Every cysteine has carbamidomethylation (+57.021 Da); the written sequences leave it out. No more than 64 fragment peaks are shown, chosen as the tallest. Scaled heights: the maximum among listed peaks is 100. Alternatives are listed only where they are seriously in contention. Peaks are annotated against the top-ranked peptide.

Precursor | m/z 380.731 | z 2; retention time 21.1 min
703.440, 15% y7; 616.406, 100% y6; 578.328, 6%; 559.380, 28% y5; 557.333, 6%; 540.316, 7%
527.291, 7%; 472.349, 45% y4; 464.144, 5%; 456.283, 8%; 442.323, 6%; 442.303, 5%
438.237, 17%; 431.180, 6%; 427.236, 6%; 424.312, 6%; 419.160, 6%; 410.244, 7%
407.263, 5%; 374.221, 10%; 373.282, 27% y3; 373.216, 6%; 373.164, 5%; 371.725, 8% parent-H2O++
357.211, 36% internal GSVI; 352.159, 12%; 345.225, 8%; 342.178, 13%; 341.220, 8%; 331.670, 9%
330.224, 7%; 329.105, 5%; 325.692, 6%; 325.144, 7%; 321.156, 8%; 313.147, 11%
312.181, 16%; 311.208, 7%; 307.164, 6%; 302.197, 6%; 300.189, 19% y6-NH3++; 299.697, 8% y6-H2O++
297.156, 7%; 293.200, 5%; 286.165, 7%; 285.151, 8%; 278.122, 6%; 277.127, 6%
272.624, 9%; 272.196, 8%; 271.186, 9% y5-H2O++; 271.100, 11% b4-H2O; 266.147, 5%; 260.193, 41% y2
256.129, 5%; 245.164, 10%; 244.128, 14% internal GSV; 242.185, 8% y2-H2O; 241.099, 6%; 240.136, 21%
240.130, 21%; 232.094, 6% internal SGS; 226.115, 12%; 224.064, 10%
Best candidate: GSGSVILK [99%]
Formula: C33H61N9O11; Share of listed intensity explained: 48%; Cleavages seen: 6 of 7; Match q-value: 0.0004; From protein: Ribonuclease E (rne, A0A0H3CAR6); Protein positions: 491-498; Protein's organism: Caulobacter vibrioides; Precursor neutral mass: 759.447 Da; Residues whose order the peaks leave open: L7-K8

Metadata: The specimen is from Caulobacter vibrioides NA1000. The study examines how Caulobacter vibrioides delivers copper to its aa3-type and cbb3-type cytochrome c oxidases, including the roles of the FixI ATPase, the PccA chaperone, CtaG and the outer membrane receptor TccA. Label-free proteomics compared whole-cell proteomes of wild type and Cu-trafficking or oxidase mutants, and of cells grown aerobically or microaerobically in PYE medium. The digestion used trypsin. Instrument for these spectra: timsTOF Pro.